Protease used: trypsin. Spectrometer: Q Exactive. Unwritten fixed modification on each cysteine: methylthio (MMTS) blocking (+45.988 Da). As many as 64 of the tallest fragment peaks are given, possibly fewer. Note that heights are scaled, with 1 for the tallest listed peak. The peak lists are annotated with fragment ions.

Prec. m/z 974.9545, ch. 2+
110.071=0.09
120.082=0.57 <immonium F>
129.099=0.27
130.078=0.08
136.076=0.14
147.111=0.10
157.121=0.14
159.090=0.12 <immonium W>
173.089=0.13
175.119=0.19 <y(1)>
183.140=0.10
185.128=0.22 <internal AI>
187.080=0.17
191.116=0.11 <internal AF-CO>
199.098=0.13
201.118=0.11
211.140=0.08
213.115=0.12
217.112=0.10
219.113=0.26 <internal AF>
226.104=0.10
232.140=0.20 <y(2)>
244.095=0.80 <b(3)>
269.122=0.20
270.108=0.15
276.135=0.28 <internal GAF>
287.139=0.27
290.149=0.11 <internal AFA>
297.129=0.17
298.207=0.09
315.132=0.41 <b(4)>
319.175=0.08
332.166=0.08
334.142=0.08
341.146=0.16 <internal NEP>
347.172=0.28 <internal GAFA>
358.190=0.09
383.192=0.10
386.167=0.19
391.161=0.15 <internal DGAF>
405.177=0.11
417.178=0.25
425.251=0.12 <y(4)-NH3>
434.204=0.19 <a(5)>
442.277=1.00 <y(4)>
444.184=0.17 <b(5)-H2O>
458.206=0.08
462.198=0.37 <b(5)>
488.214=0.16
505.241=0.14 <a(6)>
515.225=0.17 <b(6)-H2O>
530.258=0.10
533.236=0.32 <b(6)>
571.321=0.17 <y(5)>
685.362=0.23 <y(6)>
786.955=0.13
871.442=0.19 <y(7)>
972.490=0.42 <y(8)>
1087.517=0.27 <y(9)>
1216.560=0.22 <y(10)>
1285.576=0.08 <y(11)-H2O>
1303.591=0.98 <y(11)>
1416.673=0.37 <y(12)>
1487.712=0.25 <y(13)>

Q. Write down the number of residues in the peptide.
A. Length: 18 residues.

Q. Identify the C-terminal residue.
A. R, that is, arginine.

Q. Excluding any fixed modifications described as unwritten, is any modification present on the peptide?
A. Modifications to report: none.

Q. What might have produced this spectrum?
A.
  ADGAFAISEDTWNEPLGR (very strong)

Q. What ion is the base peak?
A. Peak at m/z 442.277, assigned y(4): the last 4 residues (PLGR), charge 1+.

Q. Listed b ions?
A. b3, b4, b5 and b6.